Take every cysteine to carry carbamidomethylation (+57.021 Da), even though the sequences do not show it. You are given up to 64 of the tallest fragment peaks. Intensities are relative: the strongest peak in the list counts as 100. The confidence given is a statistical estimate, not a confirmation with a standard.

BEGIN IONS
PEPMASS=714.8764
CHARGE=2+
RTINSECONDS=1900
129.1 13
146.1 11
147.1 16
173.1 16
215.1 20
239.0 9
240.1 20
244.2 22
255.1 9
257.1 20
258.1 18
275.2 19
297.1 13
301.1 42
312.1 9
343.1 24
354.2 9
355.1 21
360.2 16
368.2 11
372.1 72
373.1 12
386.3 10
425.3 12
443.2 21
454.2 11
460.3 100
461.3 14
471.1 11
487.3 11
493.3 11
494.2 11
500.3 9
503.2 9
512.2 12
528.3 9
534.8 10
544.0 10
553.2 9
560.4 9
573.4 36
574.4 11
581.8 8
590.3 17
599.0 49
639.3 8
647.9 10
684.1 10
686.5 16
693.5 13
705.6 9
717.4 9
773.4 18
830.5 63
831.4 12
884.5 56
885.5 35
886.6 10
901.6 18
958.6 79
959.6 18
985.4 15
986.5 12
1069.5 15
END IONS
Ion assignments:
147.1,y1 +K
275.2,y2 +Q
460.3,y4 +GQ
573.4,y5 +I
686.5,y6 +L
773.4,y7 +S
830.5,y8 +G
901.6,y9 +A
958.6,y10 +G
544.0,y11^2+ +Q
215.1,b2 +VD
343.1,b3 +Q
528.3,b5 +QG
129.1,y1-18
257.1,y2-18
884.5,y9-17
1069.5,y11-17
599.0,y12-18^2+
454.2,b4-17
639.3,b7-17
500.3,a5
443.2,a4 or y4-17
461.3,y4 M+1
574.4,y5 M+1
831.4,y8 M+1
885.5,y9-17 M+1
959.6,y10 M+1
Sequence: VDQQGAGSLIGQQK (confidence 99%)
Modified residues: none; Monoisotopic mass: 1427.7369 Da; Matched intensity: 57%; Cleavages seen: 11 of 13; Observed mass: 1427.738 Da; Residues the ladder does not order: V1-D2, G11-Q12

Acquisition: The study covers Rhizobium sp. Leaf68 and Sphingomonas sp. Leaf257. Proteins were cut into peptides with trypsin. Acquisition details: instrument Orbitrap Fusion, fragmentation HCD. Fragments were measured at unit resolution, so match them within 0.5 m/z.